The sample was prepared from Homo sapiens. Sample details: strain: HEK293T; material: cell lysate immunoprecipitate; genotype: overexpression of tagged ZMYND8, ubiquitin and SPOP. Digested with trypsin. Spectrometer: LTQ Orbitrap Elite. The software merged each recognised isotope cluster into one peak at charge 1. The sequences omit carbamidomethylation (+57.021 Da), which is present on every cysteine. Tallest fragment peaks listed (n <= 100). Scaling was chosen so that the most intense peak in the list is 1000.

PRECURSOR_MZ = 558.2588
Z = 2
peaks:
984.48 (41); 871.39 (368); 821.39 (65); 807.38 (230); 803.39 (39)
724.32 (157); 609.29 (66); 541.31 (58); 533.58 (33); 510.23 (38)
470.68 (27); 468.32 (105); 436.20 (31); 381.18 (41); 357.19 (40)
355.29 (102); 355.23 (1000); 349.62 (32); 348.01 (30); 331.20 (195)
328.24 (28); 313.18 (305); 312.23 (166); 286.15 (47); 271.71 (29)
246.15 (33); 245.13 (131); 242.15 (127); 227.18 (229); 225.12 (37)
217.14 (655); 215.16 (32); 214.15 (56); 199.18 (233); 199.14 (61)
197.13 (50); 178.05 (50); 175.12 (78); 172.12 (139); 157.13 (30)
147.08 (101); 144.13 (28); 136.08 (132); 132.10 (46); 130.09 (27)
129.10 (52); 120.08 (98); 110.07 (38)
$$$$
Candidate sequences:
- MIFDVESM(ox)K (99%)
Mods: oxidation on M8
Error: -0.7 ppm
Backbone bonds with an ion: 6 of 8
Species: Homo sapiens
Neutral mass: 1114.503 Da
Order taken from the database: S7-K9
Peak assignments:
217.14,a(2)
871.39,y(7)
724.32,y(6)
245.13,b(2)
120.08,imm F
609.29,y(5)
129.10,y(1)-H2O
984.48,y(8)
381.18,y(3)
510.23,y(4)
436.20,y(7)++
130.09,y(1)-NH3